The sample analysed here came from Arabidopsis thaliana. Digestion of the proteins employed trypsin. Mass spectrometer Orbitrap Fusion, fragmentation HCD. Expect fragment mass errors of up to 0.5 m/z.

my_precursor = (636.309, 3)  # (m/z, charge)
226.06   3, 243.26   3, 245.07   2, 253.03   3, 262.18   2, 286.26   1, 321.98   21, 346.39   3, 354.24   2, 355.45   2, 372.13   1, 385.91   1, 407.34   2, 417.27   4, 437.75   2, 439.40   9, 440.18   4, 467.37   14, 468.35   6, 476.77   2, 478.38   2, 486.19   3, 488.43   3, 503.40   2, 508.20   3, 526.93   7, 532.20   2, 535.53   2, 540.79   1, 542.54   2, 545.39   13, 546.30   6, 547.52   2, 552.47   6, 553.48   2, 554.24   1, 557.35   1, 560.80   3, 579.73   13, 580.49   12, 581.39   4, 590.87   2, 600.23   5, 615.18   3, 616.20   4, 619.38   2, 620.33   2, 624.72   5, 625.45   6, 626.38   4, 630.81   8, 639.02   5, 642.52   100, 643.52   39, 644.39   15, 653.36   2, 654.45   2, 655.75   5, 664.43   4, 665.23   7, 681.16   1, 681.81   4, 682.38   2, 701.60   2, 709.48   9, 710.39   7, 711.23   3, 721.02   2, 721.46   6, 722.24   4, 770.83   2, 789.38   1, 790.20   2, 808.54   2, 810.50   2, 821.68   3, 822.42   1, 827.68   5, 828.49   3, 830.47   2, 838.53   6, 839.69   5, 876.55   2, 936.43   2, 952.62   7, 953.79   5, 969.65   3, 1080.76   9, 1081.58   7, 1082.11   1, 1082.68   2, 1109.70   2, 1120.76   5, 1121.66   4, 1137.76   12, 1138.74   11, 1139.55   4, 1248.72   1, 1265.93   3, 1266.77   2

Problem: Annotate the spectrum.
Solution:
y4	346.39
y6 +AA	488.43
y7 +G	545.39
y8 +P	642.52
y8 2+	321.98
y10 +GK	827.68
y14 2+	664.43
b4	467.37
b6 +LE	709.48
b8 +EN	952.62
b9 +Q	1080.76
b10 +G	1137.76
y8-NH3	625.45
a4	439.40
a5	552.47
b4 isotope	468.35
y7 isotope	546.30
y8 isotope	643.52
y10 isotope	828.49
b8 isotope	953.79
b9 isotope	1081.58
b10 isotope	1138.74

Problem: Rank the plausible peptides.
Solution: {"[Gln->pyro-Glu]-QFAHLEENQGKPGAAGGGR": 0.99}

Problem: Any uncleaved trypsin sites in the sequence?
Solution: It has none.

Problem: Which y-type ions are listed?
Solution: y4, y6, y7, y8, y10 and y14.